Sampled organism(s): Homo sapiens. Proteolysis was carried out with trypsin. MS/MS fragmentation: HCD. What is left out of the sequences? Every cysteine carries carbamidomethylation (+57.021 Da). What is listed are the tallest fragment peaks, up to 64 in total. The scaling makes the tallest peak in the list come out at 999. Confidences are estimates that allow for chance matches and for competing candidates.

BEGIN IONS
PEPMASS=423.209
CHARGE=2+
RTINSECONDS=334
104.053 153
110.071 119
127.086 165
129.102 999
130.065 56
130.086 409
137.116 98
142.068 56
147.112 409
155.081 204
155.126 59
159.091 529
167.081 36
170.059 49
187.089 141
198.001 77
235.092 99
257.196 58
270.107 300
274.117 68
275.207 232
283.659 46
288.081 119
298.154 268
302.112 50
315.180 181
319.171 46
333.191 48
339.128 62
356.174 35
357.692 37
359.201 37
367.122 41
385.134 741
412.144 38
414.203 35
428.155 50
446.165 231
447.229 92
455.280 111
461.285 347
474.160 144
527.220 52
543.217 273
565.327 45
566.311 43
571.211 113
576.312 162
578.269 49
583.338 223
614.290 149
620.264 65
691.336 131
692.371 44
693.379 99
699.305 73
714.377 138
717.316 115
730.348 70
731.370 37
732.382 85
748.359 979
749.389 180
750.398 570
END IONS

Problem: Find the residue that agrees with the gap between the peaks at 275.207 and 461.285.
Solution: Observed 186.078, residue mass 186.079, matched to tryptophan (W).

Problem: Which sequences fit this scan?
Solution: PGDDWKK, 0.99

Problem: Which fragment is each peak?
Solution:
- y1, 147.112
- y2, 275.207
- y3, 461.285
- y4, 576.312
- y5, 691.336
- y6, 748.359
- b2, 155.081
- b3, 270.107
- b4, 385.134
- b5, 571.211
- b6, 699.305
- y1-H2O, 129.102
- y1-NH3, 130.086
- y2-H2O, 257.196
- y6-H2O, 730.348
- b4-H2O, 367.122
- a2, 127.086
- a5, 543.217
- precursor-H2O++, 414.203
- internal DW-CO, 274.117
- internal GDD, 288.081
- internal DW, 302.112
- internal WK, 315.180
- internal GDDW, 474.160
- W immonium, 159.091

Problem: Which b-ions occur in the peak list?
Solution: b2, b3, b4, b5 and b6.

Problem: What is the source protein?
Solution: Probable ATP-dependent RNA helicase DDX6 (DDX6, P26196), residues 68 to 74.

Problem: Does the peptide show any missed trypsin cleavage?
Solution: The count is 1, after K6.